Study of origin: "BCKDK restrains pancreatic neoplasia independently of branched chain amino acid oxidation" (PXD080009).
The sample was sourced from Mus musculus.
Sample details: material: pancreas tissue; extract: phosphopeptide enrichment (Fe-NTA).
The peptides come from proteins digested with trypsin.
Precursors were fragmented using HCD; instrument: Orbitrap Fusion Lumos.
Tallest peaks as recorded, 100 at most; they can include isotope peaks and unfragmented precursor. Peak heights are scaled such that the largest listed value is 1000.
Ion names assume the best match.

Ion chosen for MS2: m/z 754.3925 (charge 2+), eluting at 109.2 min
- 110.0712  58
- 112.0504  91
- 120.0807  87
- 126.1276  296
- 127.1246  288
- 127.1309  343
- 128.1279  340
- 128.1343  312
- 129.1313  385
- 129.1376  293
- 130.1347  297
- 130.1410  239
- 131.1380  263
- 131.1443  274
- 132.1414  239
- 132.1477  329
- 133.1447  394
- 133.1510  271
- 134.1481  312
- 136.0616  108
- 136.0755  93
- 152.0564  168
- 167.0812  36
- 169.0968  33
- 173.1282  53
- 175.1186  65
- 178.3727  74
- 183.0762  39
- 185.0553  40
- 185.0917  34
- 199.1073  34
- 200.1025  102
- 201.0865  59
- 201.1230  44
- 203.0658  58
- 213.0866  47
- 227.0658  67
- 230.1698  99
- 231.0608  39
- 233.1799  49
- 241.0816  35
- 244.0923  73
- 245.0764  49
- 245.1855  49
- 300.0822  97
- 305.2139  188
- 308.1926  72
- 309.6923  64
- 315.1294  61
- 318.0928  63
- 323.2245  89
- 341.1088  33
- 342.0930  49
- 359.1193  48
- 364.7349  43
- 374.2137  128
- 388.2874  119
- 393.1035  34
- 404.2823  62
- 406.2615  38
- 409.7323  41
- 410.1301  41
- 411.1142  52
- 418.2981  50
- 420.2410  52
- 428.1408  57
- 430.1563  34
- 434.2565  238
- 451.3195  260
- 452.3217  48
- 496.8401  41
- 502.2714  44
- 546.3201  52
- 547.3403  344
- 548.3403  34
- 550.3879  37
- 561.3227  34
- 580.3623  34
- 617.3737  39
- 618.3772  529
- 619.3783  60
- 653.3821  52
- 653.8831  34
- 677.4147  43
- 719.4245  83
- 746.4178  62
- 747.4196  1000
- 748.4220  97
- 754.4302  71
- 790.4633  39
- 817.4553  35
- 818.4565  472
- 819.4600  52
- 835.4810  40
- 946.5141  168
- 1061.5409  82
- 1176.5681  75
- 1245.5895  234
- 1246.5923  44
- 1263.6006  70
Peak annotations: 245.1855 -> y2 +IL | 434.2565 -> b1 +(tmtpro)-E | 547.3403 -> b2 +L | 618.3772 -> b3 +A | 747.4196 -> b4 +E | 818.4565 -> b5 +A | 946.5141 -> b6 +Q | 1061.5409 -> b7 +D | 1176.5681 -> b8 +D | 1263.6006 -> b9 +S | 1245.5895 -> b9-H2O | 406.2615 -> a1 | 719.4245 -> a4 | 790.4633 -> a5 | 173.1282 -> int SI-CO | 183.0762 -> int AE-H2O | 185.0553 -> int DS-H2O | 200.1025 -> int AQ | 201.0865 -> int AE | 201.1230 -> int SI | 203.0658 -> int DS | 231.0608 -> int DD | 244.0923 -> int QD | 300.0822 -> int DDS-H2O | 315.1294 -> int AQD | 318.0928 -> int DDS | 359.1193 -> int QDD | 430.1563 -> int AQDD | 305.2139 -> intact tag | 126.1276 -> reporter | 127.1246 -> reporter | 127.1309 -> reporter | 128.1279 -> reporter | 128.1343 -> reporter | 129.1313 -> reporter | 129.1376 -> reporter | 130.1347 -> reporter | 130.1410 -> reporter | 131.1380 -> reporter | 131.1443 -> reporter | 132.1414 -> reporter | 132.1477 -> reporter | 133.1447 -> reporter | 133.1510 -> reporter | 134.1481 -> reporter | 548.3403 -> b2 isotope | 619.3783 -> b3 isotope | 748.4220 -> b4 isotope | 819.4600 -> b5 isotope | 1246.5923 -> b9-H2O isotope
Putative IDs:
- (tmtpro)-ELAEAQDDSIL | 99%
Mods: a TMTpro tag on the N-terminus | Chemical formula: C58[13C]7H107N13[15N]2O25 | Monoisotopic mass: 1506.7738 Da | Share of listed intensity explained: 75% | Bonds covered: 9 of 10 | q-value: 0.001 | Organism: Mus musculus | Observed mass: 1506.770 Da | Peptide ends: one end was not made by the enzyme | Stretches of unproven order: none